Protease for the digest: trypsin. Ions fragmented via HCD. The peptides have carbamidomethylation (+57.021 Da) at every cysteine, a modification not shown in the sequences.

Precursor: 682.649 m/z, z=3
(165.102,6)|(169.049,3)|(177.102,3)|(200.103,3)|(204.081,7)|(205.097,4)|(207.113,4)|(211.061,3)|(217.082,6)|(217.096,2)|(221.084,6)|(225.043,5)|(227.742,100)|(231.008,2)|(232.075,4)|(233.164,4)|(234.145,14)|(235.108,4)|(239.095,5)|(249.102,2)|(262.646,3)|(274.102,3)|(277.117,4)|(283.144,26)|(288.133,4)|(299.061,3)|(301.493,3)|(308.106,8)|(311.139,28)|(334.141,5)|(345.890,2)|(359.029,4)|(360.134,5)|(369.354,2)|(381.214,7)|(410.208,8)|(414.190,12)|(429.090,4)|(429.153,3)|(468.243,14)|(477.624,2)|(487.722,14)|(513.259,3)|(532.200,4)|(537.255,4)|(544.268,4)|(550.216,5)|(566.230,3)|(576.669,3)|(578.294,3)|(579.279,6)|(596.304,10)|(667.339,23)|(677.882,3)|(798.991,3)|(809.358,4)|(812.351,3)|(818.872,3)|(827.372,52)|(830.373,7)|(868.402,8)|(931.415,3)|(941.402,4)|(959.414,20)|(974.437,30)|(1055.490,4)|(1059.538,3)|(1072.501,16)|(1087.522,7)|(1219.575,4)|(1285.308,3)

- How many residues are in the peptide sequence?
  Number of residues: 17.

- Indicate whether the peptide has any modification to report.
  No.

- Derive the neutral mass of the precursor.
  It is 2044.925 Da, since (m/z − 1.00728) × 3 gives that value.

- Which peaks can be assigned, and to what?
  234.145: y2 +SK
381.214: y3 +F
468.243: y4 +S
596.304: y5 +Q
667.339: y6 +A
827.372: y7 +C
414.190: y7 2+
974.437: y8 +F
487.722: y8 2+
1087.522: y9 +L
544.268: y9 2+
818.872: y14 2+
868.402: y15 2+ +V
311.139: b2 +YF
410.208: b3 +V
830.373: b7
959.414: b8 +E
1072.501: b9 +L
1219.575: b10 +F
578.294: y5-H2O
579.279: y5-NH3
809.358: y7-H2O
812.351: b7-H2O
941.402: b8-H2O
283.144: a2
931.415: a8
177.102: int(GF-CO)
200.103: int(AQ)
204.081: int(CA-CO)
205.097: int(GF)
207.113: int(SF-CO)
217.082: int(SE)
217.096: int(SF-H2O)
232.075: int(CA)
235.108: int(SF)
274.102: int(SEG)
277.117: int(FE)
308.106: int(FC)
334.141: int(EGF)
360.134: int(CAQ)

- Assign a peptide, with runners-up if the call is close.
  YFVSEGFELFCAQSFSK (confidence 99%)

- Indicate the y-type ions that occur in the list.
  y2, y3, y4, y5, y6, y7, y8, y9, y14 and y15.

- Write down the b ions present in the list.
  b2, b3, b7, b8, b9 and b10.